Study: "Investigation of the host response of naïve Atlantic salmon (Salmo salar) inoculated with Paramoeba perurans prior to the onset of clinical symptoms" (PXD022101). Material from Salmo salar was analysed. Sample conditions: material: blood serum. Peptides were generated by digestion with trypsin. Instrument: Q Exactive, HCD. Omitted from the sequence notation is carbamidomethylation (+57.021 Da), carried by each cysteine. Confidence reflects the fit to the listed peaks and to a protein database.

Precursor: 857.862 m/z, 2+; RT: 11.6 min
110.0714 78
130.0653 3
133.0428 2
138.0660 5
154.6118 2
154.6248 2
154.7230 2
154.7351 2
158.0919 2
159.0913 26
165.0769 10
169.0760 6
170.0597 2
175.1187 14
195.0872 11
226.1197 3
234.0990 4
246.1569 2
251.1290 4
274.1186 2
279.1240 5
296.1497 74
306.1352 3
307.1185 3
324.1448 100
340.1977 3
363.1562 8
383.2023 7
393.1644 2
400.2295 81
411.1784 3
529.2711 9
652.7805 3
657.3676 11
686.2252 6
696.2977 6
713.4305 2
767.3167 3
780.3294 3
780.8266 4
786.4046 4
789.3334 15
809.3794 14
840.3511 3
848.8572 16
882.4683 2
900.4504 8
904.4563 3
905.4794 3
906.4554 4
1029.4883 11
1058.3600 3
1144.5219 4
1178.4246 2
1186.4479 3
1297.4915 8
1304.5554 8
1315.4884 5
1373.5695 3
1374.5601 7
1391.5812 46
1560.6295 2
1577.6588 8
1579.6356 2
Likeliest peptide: HWSCDENEKEPGAR [0.99]
Modified residues: only the fixed ones
Chemical formula: C70H103N23O26S
Theoretical neutral mass: 1713.7165 Da
Share of listed intensity explained: 84%
Backbone bonds with an ion: 12 of 13
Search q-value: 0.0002
Protein: Alpha-2-HS-glycoprotein 1 (ahsg1, A0A1S3KKE9)
Protein positions: 33-46
Marked peaks:
immonium H: 110.0714
immonium C(cam): 133.0428
y1-NH3: 158.0919
immonium W: 159.0913
y1: 175.1187
int(PGA): 226.1197
y2: 246.1569
int(WS): 274.1186
a2: 296.1497
b2-H2O: 306.1352
b2: 324.1448
y4-NH3: 383.2023
b3-H2O: 393.1644
y4: 400.2295
b3: 411.1784
y5: 529.2711
y11^2: 652.7805
y6: 657.3676
b5: 686.2252
y12^2: 696.2977
y13-H2O^2: 780.3294
y13-NH3^2: 780.8266
y7: 786.4046
y13^2: 789.3334
p-H2O^2: 848.8572
y8: 900.4504
y9: 1029.4883
b8: 1058.3600
y10: 1144.5219
b9: 1186.4479
b10-H2O: 1297.4915
y11: 1304.5554
b10: 1315.4884
y12-H2O: 1373.5695
y12-NH3: 1374.5601
y12: 1391.5812
y13-NH3: 1560.6295
y13: 1577.6588